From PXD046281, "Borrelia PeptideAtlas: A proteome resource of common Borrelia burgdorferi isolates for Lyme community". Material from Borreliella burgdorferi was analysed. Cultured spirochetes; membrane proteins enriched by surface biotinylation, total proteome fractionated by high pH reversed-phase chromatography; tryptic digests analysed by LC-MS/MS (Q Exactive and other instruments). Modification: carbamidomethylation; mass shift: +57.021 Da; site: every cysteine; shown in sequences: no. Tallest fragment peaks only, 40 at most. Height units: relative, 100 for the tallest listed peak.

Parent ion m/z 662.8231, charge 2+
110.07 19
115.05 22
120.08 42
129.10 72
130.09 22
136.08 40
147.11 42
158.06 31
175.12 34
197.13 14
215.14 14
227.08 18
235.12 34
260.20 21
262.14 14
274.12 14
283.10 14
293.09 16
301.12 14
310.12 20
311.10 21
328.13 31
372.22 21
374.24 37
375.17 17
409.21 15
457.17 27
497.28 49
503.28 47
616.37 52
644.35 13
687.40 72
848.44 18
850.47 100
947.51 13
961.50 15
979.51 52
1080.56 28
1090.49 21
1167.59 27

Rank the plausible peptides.
(+42.01)-DSTEYAIENLK
Confidence in the match: 90%

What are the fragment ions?
850.47 -> y7 | 687.40 -> y6 | 129.10 -> y1-H2O | 979.51 -> y8 | 616.37 -> y5 | 503.28 -> y4 | 147.11 -> y1 | 136.08 -> immonium Y | 374.24 -> y3 | 1080.56 -> y9 | 1167.59 -> y10 | 130.09 -> y1-NH3 | 260.20 -> y2 | 961.50 -> y8-H2O

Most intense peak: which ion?
m/z 850.47 is y7: the last 7 residues (YAIENLK), charge 1+.

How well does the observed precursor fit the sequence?
Error +9.2 ppm vs. calculated m/z 662.8170.

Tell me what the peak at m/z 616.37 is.
The peak at m/z 616.37 is assigned to y5, which represents the last 5 residues (IENLK), charge 1+.

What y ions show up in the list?
y1, y2, y3, y4, y5, y6, y7, y8, y9 and y10.